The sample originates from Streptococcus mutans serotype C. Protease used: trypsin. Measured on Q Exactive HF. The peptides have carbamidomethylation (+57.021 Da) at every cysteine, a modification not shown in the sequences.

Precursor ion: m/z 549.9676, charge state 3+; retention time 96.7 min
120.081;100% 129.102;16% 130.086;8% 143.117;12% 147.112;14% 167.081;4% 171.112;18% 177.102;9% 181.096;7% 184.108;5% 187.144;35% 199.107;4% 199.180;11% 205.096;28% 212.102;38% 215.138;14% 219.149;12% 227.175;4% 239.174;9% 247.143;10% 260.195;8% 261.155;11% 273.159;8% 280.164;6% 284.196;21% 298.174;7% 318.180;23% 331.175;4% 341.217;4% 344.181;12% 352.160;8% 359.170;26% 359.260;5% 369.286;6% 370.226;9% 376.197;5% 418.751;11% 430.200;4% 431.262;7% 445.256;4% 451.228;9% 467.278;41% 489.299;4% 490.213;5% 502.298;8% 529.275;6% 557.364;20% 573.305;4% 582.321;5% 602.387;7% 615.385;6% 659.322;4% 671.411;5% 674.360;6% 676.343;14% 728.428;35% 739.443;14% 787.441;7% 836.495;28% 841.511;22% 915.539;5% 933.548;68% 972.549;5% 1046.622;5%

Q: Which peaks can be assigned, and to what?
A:
ion	m/z
y1 +K	147.11
y2 +L	260.20
y3 +V	359.26
y5 +PT	557.36
y6 +N	671.41
y7 +G	728.43
y8 +I	841.51
y9 +M	972.55
b2 +VF	247.14
b3 +A	318.18
b5 +PN	529.28
b6 +F	676.34
y1-H2O	129.10
y1-NH3	130.09
b6-NH3	659.32
a2	219.15
int. PTV-H2O	280.16
int. PTV	298.17
int. PNF	359.17
int. PNFM	490.21
immonium F	120.08

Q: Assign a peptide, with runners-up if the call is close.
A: VFAPNFMIGNPTVLK
Chance of being right: 99%
Likely co-fragmented peptide: FGLIGLLPPHIQTLK (3+), giving b2 205.10, b4 431.26, y4 489.30, y5 602.39, y6 739.44, y7 836.50, y8 933.55